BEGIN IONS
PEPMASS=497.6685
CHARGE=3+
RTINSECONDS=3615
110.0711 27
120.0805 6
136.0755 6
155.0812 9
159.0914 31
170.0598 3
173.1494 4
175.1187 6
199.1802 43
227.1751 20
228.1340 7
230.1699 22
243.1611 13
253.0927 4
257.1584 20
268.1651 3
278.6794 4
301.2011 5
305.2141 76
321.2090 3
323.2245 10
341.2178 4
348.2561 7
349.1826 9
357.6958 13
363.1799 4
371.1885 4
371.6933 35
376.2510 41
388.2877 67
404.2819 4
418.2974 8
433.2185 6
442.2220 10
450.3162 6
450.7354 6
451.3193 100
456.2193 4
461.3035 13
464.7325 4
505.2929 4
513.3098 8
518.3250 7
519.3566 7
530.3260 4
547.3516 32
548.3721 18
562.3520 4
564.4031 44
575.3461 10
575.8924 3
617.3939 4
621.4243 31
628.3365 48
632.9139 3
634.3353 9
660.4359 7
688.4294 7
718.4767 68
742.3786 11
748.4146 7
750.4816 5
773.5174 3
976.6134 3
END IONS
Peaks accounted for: [(199.1802, "a(2)"), (227.1751, "b(2)"), (268.1651, "internal PGL"), (305.2141, "tag ion"), (341.2178, "b(3)"), (451.3193, "y(1)"), (564.4031, "y(2)"), (575.8924, "y(5)++"), (621.4243, "y(3)"), (632.9139, "y(6)++"), (660.4359, "internal LNK[TMTpro]"), (718.4767, "y(4)"), (773.5174, "b(4)")]
Best candidate: LLNK[TMTpro]PGLK[TMTpro]
Certainty: possible
Other possibilities: ILNK[TMTpro]PGLK[TMTpro], possible
The sequence fits with Ile and with Leu.

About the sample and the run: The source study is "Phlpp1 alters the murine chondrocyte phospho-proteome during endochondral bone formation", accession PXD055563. Species: Mus musculus. Recorded for this sample: material: chondrocytes; extract: total protein (unenriched); fraction: 09. Digest: trypsin. Note that the instrument was Orbitrap Fusion Lumos.